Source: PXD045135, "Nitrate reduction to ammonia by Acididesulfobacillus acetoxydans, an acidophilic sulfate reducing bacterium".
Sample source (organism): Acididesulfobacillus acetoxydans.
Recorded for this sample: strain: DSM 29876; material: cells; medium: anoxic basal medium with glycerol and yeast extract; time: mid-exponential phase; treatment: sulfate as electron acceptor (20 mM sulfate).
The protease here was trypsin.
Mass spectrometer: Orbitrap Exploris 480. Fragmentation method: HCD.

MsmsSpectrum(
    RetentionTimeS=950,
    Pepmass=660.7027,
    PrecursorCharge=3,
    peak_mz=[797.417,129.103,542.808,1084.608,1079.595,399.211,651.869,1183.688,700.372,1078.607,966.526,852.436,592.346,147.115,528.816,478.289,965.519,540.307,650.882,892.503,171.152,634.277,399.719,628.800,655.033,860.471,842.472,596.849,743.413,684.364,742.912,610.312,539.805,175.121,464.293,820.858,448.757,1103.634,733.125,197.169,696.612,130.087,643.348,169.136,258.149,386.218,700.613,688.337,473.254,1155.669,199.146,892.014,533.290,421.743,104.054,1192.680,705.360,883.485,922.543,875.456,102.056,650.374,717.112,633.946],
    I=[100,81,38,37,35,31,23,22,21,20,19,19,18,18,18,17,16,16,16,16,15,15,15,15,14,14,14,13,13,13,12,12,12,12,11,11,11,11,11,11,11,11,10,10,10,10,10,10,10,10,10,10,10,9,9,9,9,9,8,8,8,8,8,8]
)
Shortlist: {"VKERLSELEVPSHETVK": "fairly high, 90%"}
Modified residues: none
Chemical formula: C86H146N24O29
Error: +8.8 ppm
Matched intensity: 43%
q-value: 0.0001
Species: Acididesulfobacillus acetoxydans
Order not fixed by the main ion series: V1-E7, S12-V16
Assignments: 102.06: E immonium, 129.10: y(1)-H2O, 130.09: y(1)-NH3, 147.12: y(1), 399.21: y(7) 2+, 421.74: b(7) 2+, 448.76: y(8) 2+, 478.29: b(8) 2+, 542.81: b(9) 2+, 592.35: b(10) 2+, 655.03: precursor-NH3 3+, 700.37: y(6), 797.42: y(7), 842.47: b(7), 1084.61: b(9), 1183.69: b(10)